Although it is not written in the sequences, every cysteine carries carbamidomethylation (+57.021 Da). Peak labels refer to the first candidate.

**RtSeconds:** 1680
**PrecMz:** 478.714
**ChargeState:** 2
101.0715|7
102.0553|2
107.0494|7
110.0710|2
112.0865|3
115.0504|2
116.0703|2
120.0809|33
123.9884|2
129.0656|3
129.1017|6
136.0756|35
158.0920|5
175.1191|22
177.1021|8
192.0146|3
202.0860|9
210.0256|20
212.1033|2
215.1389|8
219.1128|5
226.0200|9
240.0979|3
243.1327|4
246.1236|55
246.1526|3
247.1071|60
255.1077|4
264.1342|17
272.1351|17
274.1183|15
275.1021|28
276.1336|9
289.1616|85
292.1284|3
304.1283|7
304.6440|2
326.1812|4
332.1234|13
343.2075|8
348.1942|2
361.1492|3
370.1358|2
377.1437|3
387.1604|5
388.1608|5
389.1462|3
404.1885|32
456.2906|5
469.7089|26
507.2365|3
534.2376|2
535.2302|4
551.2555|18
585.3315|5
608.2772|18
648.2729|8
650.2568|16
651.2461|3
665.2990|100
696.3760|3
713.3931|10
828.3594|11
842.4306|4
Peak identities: 175.1191 y_1 +R | 289.1616 y_2 +N | 404.1885 y_3 +D | 551.2555 y_4 +F | 276.1336 y_4^2 | 608.2772 y_5 +G | 304.6440 y_5^2 | 665.2990 y_6 +G | 828.3594 y_7 +Y | 292.1284 b_2 +QY | 158.0920 y_1-17 | 272.1351 y_2-17 | 387.1604 y_3-17 | 648.2729 y_6-17 | 274.1183 b_2-18 | 275.1021 b_2-17 | 332.1234 b_3-17 | 388.1608 b_4-18 | 389.1462 b_4-17 | 535.2302 b_5-18 | 650.2568 b_6-18 | 651.2461 b_6-17 | 101.0715 a_1 | 264.1342 a_2 | 469.7089 precursor-18^2 | 115.0504 int. GG | 377.1437 int. FDN | 112.0865 immonium R-17 | 120.0809 immonium F | 136.0756 immonium Y
ID: QYGGFDNR
Conf.: 0.99
Other candidates: none in contention
Bonds covered: 7 of 7
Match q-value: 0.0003
Neutral mass: 955.413 Da

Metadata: The study's record names Mus musculus and Rattus norvegicus. Digestion of the proteins employed trypsin.